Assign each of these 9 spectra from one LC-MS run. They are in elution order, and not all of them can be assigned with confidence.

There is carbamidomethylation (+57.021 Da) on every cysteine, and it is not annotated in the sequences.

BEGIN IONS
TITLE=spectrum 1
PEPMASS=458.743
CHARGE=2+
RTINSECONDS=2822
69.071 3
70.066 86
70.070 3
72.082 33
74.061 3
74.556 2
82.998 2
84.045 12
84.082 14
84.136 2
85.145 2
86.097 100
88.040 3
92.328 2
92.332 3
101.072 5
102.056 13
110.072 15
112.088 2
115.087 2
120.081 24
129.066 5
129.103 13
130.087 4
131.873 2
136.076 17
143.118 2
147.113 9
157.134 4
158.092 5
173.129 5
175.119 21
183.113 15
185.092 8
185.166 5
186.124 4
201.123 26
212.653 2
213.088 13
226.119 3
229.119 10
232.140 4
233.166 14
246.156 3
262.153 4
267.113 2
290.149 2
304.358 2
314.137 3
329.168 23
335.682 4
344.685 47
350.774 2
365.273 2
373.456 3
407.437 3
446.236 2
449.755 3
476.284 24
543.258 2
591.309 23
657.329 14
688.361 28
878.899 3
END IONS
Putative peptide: LDPDTISR (confident)
Protein's organism: Mus musculus; Observed mass: 915.471 Da
Peak annotations: 70.066 imm(P) | 74.061 imm(T) | 86.097 imm(L/I) | 88.040 imm(D) | 112.088 imm(R-NH3) | 158.092 y1-NH3 | 175.119 y1 | 185.092 DP-CO internal | 201.123 a2 | 213.088 DP internal | 229.119 b2 | 262.153 y2 | 314.137 PDT internal | 335.682 y6-H2O(2+) | 344.685 y6(2+) | 476.284 y4 | 591.309 y5 | 688.361 y6

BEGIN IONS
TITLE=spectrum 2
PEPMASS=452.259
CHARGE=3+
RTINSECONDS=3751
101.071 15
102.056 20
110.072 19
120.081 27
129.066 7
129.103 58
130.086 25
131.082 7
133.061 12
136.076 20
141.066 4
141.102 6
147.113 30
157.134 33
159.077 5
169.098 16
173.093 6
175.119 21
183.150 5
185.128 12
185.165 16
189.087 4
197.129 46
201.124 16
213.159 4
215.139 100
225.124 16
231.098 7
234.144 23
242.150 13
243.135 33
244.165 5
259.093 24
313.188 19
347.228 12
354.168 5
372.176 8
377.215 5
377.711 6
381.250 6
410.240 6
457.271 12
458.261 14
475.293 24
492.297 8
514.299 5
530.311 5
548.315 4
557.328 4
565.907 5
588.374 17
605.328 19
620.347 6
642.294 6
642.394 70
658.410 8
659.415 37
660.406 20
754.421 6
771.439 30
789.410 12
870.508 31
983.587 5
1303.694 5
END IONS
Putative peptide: IEEIVEPLREK (confident)
Protein's organism: Mus musculus; Observed mass: 1353.755 Da
Peak annotations: 102.056 imm(E) | 129.103 y1-H2O | 130.086 y1-NH3 | 147.113 y1 | 215.139 a2 | 225.124 b2-H2O | 243.135 b2 | 313.188 y5-NH3(2+) | 354.168 b3-H2O | 372.176 b3 | 377.215 y6-H2O(2+) | 377.711 y6-NH3(2+) | 492.297 y8(2+) | 642.394 y5 | 771.439 y6 | 870.508 y7 | 983.587 y8

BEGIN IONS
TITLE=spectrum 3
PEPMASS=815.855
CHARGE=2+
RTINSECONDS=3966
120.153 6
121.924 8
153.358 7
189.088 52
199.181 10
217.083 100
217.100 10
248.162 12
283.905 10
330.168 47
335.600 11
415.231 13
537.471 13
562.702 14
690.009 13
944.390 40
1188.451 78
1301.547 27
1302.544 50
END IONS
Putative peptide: SEILDESEDYSDTK (probable)
Protein's organism: Mus musculus; Observed mass: 1629.695 Da
Peak annotations: 189.088 a2 | 217.083 b2 | 248.162 y2 | 330.168 b3 | 944.390 y8 | 1188.451 y10 | 1301.547 y11

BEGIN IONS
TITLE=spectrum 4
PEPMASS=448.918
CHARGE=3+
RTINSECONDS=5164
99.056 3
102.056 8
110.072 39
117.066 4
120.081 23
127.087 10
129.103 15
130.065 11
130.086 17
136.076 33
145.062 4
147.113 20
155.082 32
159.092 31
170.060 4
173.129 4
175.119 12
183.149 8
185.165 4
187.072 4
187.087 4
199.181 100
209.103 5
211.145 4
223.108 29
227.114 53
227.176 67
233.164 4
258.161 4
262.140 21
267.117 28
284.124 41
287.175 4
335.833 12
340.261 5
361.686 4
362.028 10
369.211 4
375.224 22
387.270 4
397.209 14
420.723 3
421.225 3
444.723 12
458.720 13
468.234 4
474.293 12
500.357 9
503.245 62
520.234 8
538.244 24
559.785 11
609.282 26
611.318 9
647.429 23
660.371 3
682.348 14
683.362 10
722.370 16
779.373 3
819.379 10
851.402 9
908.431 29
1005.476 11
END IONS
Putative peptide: LLIPVTCEFPR (probable)
Protein's organism: Mus musculus; Observed mass: 1343.732 Da
Peak annotations: 102.056 imm(E) | 120.081 imm(F) | 175.119 y1 | 199.181 a2 | 227.176 b2 | 335.833 y8(3+) | 340.261 b3 | 503.245 y8(2+) | 559.785 y9(2+) | 908.431 y7 | 1005.476 y8

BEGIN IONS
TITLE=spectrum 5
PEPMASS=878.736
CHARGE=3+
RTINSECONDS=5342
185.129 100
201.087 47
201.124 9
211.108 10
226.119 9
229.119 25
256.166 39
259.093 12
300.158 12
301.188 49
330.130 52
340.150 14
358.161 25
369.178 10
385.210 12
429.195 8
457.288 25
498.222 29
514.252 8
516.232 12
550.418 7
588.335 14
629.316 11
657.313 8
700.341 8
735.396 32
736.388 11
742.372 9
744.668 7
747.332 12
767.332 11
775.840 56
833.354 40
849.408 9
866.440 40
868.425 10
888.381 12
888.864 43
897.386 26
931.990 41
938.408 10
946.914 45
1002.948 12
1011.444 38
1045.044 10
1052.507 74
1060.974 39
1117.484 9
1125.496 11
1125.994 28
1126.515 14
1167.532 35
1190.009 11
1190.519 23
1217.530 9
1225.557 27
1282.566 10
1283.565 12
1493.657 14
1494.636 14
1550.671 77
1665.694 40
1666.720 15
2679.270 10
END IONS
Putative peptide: ALAEEVEVQDGPNDDGEMFMRPGK (confident)
Protein's organism: Mus musculus; Observed mass: 2633.186 Da
Peak annotations: 185.129 b2 | 201.087 AE internal | 201.124 EV-CO internal | 211.108 EV-H2O internal | 229.119 EV internal | 256.166 b3 | 259.093 EE internal | 301.188 y3 | 330.130 AEE internal | 340.150 EEV-H2O internal | 358.161 EEV internal | 385.210 b4 | 457.288 y4 | 514.252 b5 | 588.335 y5 | 735.396 y6 | 742.372 b7 | 747.332 y13(2+) | 767.332 y14-NH3(2+) | 775.840 y14(2+) | 833.354 y15(2+) | 849.408 y7-NH3 | 866.440 y7 | 888.381 y16-H2O(2+) | 888.864 y16-NH3(2+) | 897.386 y16(2+) | 938.408 y17-NH3(2+) | 946.914 y17(2+) | 1011.444 y18(2+) | 1052.507 y9 | 1060.974 y19(2+) | 1125.496 y20(2+) | 1167.532 y10 | 1190.009 y21(2+) | 1190.519 y21(2+) iso1 | 1282.566 y11 | 1283.565 y11 iso1 | 1493.657 y13 | 1550.671 y14 | 1665.694 y15

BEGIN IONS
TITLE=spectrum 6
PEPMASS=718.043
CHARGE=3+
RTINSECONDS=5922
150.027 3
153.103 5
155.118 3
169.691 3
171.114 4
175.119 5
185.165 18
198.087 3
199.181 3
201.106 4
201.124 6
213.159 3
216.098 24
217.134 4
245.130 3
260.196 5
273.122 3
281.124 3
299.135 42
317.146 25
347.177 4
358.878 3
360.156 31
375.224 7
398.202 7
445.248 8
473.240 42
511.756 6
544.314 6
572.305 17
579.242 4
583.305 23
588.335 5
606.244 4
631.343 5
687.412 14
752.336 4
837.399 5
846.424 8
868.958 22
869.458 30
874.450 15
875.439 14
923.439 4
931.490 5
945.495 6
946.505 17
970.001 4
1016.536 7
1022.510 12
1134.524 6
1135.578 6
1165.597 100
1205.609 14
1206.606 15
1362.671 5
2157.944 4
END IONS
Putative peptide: TNTVPFDLVPHEDGVAVSVR (probable)
Protein's organism: Mus musculus; Observed mass: 2151.107 Da
Peak annotations: 171.114 VA internal | 175.119 y1 | 185.165 LV-CO internal | 198.087 b2-H2O | 201.124 TV internal | 213.159 LV internal | 216.098 b2 | 217.134 PF-CO internal | 245.130 PF internal | 299.135 b3-H2O | 317.146 b3 | 360.156 PFD internal | 398.202 b4-H2O | 445.248 TVPF internal | 473.240 PFDL internal | 572.305 PFDLV internal | 583.305 y11(2+) | 687.412 y7 | 868.958 y16(2+) | 869.458 y16(2+) iso1 | 931.490 y9 | 1165.597 y11

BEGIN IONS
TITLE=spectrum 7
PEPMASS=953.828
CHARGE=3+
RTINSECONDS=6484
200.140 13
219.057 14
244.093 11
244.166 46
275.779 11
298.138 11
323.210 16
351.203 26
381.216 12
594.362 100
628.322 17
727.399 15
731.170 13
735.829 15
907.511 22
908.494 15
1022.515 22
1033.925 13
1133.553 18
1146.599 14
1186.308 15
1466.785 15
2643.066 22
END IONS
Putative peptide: QVAVSELLENVGQVNEQDGGAQPGPVPK (possible)
Observed mass: 2858.462 Da
Peak annotations: 200.140 a2 | 244.093 EN internal | 244.166 y2 | 351.203 PGPV internal | 381.216 b4-NH3 | 594.362 y6 | 727.399 b7 | 1133.553 y12-NH3 | 1466.785 b14

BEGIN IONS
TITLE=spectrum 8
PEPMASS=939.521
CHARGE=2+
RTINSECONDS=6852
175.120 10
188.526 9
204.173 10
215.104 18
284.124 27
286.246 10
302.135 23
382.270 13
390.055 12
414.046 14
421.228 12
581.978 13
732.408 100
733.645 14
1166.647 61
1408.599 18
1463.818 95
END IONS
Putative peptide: DVSLPSLHQNSLWLLR (probable)
Observed mass: 1877.027 Da
Peak annotations: 175.120 y1 | 215.104 b2 | 284.124 b3-H2O | 302.135 b3 | 732.408 y12(2+) | 1166.647 y9 | 1463.818 y12

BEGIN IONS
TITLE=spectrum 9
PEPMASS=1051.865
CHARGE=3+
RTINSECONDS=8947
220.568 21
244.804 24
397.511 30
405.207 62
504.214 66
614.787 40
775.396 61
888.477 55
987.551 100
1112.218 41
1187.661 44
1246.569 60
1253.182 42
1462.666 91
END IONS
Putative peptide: VGEM(+15.99)APPNAYTVTDLVEYSIVIEQLSNGK (probable)
Protein's organism: Mus musculus; Observed mass: 3152.573 Da
Peak annotations: 405.207 y4 | 504.214 b5 | 775.396 y7 | 888.477 y8 | 987.551 y9 | 1187.661 y11 | 1246.569 b12 | 1462.666 b14

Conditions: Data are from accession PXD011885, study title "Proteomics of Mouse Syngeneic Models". The biological material was derived from Mus musculus. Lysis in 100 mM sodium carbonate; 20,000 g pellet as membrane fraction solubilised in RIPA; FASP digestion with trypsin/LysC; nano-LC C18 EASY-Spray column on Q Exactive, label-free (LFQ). Sample conditions: strain: RENCA; tumor type: renal cancer; extract: membrane-enriched fraction. The peptides result from digestion with trypsin. Setup: Q Exactive, HCD.